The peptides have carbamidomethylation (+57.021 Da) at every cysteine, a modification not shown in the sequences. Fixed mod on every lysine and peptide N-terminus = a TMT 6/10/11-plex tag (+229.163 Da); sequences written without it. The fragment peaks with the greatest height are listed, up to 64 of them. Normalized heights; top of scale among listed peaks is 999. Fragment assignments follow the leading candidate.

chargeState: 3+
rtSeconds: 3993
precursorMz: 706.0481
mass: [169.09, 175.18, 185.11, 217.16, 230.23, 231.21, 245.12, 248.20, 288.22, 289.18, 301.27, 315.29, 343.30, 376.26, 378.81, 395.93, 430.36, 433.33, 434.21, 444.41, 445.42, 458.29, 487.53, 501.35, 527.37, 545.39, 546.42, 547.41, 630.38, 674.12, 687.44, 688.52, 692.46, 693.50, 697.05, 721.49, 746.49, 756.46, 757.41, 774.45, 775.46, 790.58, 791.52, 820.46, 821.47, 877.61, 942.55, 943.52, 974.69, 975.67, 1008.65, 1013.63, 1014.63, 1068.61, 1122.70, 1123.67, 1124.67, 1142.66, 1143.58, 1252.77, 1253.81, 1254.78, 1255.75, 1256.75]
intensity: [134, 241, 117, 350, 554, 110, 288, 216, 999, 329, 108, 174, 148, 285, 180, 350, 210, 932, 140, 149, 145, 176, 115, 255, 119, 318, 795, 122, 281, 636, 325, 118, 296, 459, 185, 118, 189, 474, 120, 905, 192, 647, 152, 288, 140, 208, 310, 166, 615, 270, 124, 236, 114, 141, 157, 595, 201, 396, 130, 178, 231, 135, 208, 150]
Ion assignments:
* 376.26 = y1
* 433.33 = y2
* 217.16 = y2(2+)
* 546.42 = y3
* 693.50 = y4
* 790.58 = y5
* 395.93 = y5(2+)
* 877.61 = y6
* 974.69 = y7
* 301.27 = b1
* 430.36 = b2
* 501.35 = b3
* 630.38 = b4
* 687.44 = b5
* 774.45 = b6
* 942.55 = b8
* 1013.63 = b9
* 1142.66 = b10
* 756.46 = b6-H2O
* 746.49 = a6
* 434.21 = y2 isotope
* 547.41 = y3 isotope
* 688.52 = b5 isotope
* 757.41 = b6-H2O isotope
* 775.46 = b6 isotope
* 791.52 = y5 isotope
* 943.52 = b8 isotope
* 975.67 = y7 isotope
* 1014.63 = b9 isotope
* 1143.58 = b10 isotope
Possible peptides:
* AEAEGSPAAEPSPFLGK | 99%
Chemical formula: C89[13C]8H152N20[15N]2O30
Monoisotopic mass: 2115.1254 Da
Explained intensity: 54%
Cleavages seen: 15 of 16
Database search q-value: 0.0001
Protein match: Zinc finger protein castor homolog 1 (CASZ1, Q86V15)
Location: 976-992
Neutral mass: 2115.122 Da

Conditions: Species: Homo sapiens. The enzyme used for digestion was trypsin. The fragmentation method was HCD, and the measurements were made on Orbitrap Fusion. Expect fragment mass errors of up to 0.5 m/z.